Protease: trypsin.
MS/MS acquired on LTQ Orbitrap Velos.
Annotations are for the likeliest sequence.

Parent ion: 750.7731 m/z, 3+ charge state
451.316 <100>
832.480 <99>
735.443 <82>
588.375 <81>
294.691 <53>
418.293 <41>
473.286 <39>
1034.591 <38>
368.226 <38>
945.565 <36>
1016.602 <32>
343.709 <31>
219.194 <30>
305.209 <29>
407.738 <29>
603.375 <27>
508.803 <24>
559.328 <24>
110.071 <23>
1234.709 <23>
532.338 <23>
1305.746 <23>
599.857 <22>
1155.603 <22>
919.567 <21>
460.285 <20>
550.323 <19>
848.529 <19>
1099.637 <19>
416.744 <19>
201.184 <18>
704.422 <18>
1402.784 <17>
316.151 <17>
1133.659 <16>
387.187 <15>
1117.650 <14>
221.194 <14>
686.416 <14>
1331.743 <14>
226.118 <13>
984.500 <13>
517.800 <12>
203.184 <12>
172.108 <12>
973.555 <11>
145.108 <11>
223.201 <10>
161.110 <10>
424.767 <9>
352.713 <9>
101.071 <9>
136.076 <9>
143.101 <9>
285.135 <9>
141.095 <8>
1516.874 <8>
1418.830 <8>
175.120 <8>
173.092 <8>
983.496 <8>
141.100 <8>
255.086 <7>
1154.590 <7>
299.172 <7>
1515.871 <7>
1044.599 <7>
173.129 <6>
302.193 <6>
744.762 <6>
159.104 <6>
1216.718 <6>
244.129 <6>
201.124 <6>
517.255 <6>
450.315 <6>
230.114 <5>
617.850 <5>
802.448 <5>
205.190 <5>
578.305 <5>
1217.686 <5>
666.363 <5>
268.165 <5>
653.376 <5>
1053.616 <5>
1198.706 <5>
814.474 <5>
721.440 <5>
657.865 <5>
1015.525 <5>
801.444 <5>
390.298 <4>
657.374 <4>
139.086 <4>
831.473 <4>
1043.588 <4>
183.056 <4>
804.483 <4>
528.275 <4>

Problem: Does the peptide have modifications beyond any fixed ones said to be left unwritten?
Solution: Yes. To be listed: an iTRAQ 8-plex tag on the N-terminus and an iTRAQ 8-plex tag on K15.

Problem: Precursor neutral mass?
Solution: 2249.297 Da [(m/z − 1.00728) × 3].

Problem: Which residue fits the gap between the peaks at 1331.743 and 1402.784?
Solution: Gap 71.041: alanine (A), residue mass 71.037.

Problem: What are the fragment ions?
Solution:
mz,ion
451.316,y1
588.375,y2
294.691,y2^2
735.443,y3
368.226,y3^2
848.529,y4
424.767,y4^2
919.567,y5
460.285,y5^2
1034.591,y6
517.800,y6^2
1133.659,y7
1234.709,y8
1305.746,y9
653.376,y9^2
1418.830,y10
418.293,b1
532.338,b2
603.375,b3
704.422,b4
832.480,b5
945.565,b6
1016.602,b7
1117.650,b8
1216.718,b9
1331.743,b10
1402.784,b11
1515.871,b12
1217.686,y8-17
686.416,b4-18
814.474,b5-18
1099.637,b8-18
1198.706,b9-18
390.298,a1
804.483,a5
744.762,precursor-18^3
173.092,int AT
173.129,int TV-28
201.124,int TV
230.114,int TQ
285.135,int FH
316.151,int TVD
387.187,int ATVD
101.071,imm(Q)
110.071,imm(H)
1516.874,b12+i

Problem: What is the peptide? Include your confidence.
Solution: [iTRAQ8plex]-LNATQIATVDAIFHK[iTRAQ8plex], probability 0.99

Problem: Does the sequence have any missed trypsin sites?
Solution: No.

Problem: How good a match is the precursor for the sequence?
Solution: Calculated m/z 750.7737 implies an error of -0.8 ppm.